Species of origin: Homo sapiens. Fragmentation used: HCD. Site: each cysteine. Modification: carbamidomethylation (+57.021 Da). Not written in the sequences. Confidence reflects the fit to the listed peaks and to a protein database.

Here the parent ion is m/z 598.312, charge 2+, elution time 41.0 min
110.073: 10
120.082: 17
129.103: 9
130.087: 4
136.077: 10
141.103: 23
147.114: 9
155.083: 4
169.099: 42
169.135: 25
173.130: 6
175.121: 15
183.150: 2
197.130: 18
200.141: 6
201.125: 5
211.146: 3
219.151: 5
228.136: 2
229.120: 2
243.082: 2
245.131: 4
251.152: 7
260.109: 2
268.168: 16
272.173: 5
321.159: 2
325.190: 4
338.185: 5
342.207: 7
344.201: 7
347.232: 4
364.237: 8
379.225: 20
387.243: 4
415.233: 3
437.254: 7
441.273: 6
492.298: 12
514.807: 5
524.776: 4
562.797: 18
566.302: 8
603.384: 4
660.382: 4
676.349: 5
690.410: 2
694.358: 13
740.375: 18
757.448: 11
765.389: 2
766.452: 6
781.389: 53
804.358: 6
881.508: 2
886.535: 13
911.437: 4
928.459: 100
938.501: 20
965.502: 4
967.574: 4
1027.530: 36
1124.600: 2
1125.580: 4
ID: APVFSQEVYR - confident
Mods: none | Molecular formula: C55H82N14O16 | Theoretical neutral mass: 1194.6033 Da | Matched intensity: 63% | Cleavages seen: 9 of 9 | Species: Homo sapiens | Stretches of unproven order: none
Assigned peaks: {"y7+": 928.459, "y6+": 781.389, "b2+": 169.099, "y8+": 1027.530, "internal-PV-CO": 169.135, "a2+": 141.103, "internal-PV": 197.130, "y9++": 562.797, "imm(F)": 120.082, "b3+": 268.168, "y1+": 175.121, "y5+": 694.358, "imm(Y)": 136.077, "y4+": 566.302, "internal-PVF": 344.201, "y3+": 437.254, "y2+": 338.185, "internal-EV-CO": 201.125, "y5-H2O+": 676.349, "a4+": 387.243, "y7-NH3+": 911.437, "b4+": 415.233, "internal-EV": 229.120, "y2-NH3+": 321.159}